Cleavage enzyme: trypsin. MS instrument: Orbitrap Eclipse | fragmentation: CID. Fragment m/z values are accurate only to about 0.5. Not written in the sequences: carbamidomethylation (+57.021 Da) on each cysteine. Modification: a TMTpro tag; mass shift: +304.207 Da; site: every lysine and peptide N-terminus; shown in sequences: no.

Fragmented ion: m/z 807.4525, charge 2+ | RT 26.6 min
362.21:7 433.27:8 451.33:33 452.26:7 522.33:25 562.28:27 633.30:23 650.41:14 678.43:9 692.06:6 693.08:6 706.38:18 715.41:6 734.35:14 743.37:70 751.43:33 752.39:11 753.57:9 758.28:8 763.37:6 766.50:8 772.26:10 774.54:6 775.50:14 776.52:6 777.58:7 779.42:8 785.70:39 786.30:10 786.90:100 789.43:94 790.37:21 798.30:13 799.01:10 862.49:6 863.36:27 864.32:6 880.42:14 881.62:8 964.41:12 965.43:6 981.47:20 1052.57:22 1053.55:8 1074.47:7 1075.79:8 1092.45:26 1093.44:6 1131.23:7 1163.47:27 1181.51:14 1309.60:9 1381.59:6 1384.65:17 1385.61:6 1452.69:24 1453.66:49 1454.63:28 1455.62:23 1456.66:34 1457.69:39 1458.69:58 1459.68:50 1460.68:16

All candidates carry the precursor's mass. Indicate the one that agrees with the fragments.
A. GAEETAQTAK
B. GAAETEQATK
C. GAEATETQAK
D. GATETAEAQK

Answer: C
Matched b and y ions: 11 for A, 11 for B, 17 for C and 8 for D.

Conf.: near certain, 99%
Explained peaks: 362.21: b(1), 451.33: y(1), 452.26: y(1)+i, 522.33: y(2), 562.28: b(3), 633.30: b(4), 650.41: y(3), 706.38: a(5), 734.35: b(5), 751.43: y(4), 752.39: y(4)+i, 798.30: p-H2O(2+), 862.49: y(5)-H2O, 863.36: b(6), 864.32: b(6)+i, 880.42: y(5), 881.62: y(5)+i, 964.41: b(7), 965.43: b(7)+i, 981.47: y(6), 1052.57: y(7), 1053.55: y(7)+i, 1074.47: b(8)-H2O, 1092.45: b(8), 1093.44: b(8)+i, 1163.47: b(9), 1181.51: y(8)